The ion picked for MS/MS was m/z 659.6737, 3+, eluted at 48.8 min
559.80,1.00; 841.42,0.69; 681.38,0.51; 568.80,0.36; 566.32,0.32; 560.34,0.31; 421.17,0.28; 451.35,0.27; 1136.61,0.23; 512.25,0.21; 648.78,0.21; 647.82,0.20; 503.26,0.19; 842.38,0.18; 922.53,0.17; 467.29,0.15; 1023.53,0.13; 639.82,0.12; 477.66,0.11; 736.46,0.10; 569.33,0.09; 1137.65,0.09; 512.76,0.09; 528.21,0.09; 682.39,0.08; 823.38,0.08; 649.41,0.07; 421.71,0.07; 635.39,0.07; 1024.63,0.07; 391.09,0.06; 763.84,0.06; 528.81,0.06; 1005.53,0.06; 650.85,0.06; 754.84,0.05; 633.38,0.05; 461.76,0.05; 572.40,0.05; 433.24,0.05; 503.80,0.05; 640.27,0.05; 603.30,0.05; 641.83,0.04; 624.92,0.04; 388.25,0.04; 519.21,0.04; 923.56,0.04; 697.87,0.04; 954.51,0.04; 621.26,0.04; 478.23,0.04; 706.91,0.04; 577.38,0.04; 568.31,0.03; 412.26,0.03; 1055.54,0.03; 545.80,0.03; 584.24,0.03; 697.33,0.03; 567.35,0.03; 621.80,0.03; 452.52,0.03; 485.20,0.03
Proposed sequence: [+304.2071]-QTTTGETLC[+57.0215]DDK[+304.2071] [0.99]
Elemental formula: C69[13C]14H139N17[15N]4O31S; Share of listed intensity explained: 74%; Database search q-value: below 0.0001; Species: Streptomyces formicae; Measured neutral mass: 1975.999 Da
Ion assignments:
559.80,1.00 "b8-18^2"; 841.42,0.69 "y4"; 681.38,0.51 "y3"; 568.80,0.36 "b8^2"; 566.32,0.32 "y2"; 560.34,0.31 "?"; 421.17,0.28 "y4^2"; 451.35,0.27 "y1"; 1136.61,0.23 "b8"; 512.25,0.21 "b7^2"; 648.78,0.21 "b9^2"; 647.82,0.20 "?"; 503.26,0.19 "b7-18^2"; 842.38,0.18 "y4 13C"; 922.53,0.17 "b6"; 467.29,0.15 "?"; 1023.53,0.13 "b7"; 639.82,0.12 "b9-18^2"; 477.66,0.11 "y5^2"; 736.46,0.10 "b4"; 569.33,0.09 "?"; 1137.65,0.09 "b8 13C"; 512.76,0.09 "?"; 528.21,0.09 "y6^2"; 682.39,0.08 "y3 13C"; 823.38,0.08 "y4-18"; 649.41,0.07 "?"; 421.71,0.07 "?"; 635.39,0.07 "b3"; 1024.63,0.07 "b7 13C"; 391.09,0.06 "?"; 763.84,0.06 "?"; 528.81,0.06 "?"; 1005.53,0.06 "b7-18"; 650.85,0.06 "?"; 754.84,0.05 "?"; 633.38,0.05 "?"; 461.76,0.05 "b6^2"; 572.40,0.05 "?"; 433.24,0.05 "b1"; 503.80,0.05 "?"; 640.27,0.05 "?"; 603.30,0.05 "?"; 641.83,0.04 "?"; 624.92,0.04 "?"; 388.25,0.04 "?"; 519.21,0.04 "?"; 923.56,0.04 "b6 13C"; 697.87,0.04 "?"; 954.51,0.04 "y5"; 621.26,0.04 "y8^2"; 478.23,0.04 "?"; 706.91,0.04 "?"; 577.38,0.04 "?"; 568.31,0.03 "?"; 412.26,0.03 "?"; 1055.54,0.03 "y6"; 545.80,0.03 "?"; 584.24,0.03 "?"; 697.33,0.03 "?"; 567.35,0.03 "y2 13C"; 621.80,0.03 "?"; 452.52,0.03 "y1 13C"; 485.20,0.03 "?"

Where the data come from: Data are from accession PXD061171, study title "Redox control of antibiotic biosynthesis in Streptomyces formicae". The material is from Streptomyces formicae. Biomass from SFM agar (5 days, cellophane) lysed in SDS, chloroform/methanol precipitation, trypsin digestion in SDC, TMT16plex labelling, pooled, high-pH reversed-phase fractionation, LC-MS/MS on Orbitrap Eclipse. Recorded for this sample: material: whole-cell biomass; medium: SFM agar; time: 5 days growth. Cleavage enzyme: trypsin. Fragmentation was carried out by CID, with Orbitrap Eclipse as the instrument. Fragment masses are of low resolution, good to about 0.5 m/z.